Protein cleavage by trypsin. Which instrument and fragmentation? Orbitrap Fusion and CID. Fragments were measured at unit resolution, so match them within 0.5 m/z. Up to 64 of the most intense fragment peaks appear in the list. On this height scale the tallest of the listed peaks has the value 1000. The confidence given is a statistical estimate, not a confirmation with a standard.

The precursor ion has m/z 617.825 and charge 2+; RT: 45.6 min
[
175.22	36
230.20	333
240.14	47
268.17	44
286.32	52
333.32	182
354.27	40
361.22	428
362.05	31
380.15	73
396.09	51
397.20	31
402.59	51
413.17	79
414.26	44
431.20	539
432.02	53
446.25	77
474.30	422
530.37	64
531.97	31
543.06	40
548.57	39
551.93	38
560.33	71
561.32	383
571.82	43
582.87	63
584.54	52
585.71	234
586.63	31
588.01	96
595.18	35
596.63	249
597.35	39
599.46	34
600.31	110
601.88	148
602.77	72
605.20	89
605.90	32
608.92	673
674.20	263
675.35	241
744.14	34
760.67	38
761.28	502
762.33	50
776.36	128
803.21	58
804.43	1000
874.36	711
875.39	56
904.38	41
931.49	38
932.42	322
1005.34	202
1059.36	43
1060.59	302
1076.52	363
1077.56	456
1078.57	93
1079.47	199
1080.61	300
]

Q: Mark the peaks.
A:
m/z 175.22: y1 +R
m/z 431.20: y3 +QQ
m/z 560.33: y4 +E
m/z 674.20: y6 +GG
m/z 761.28: y7 +S
m/z 874.36: y8 +L
m/z 361.22: b1 +[TMT6plex]-M
m/z 474.30: b2 +L
m/z 561.32: b3 +S
m/z 804.43: b6 +GGE
m/z 932.42: b7 +Q
m/z 1060.59: b8 +Q
m/z 413.17: y3-H2O
m/z 333.32: a1
m/z 446.25: a2
m/z 776.36: a6
m/z 600.31: b4-H2O or y5-NH3
m/z 608.92: precursor-H2O^2+
m/z 362.05: b1 isotope
m/z 432.02: y3 isotope
m/z 762.33: y7 isotope
m/z 875.39: y8 isotope

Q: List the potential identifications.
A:
- [TMT6plex]-MLSGGEQQR (very high)

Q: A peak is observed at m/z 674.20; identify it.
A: That peak, m/z 674.20, is y6: the last 6 residues (GGEQQR), charge 1+.

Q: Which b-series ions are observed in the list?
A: b1, b2, b3, b6, b7 and b8.

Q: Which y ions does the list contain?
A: y1, y3, y4, y6, y7 and y8.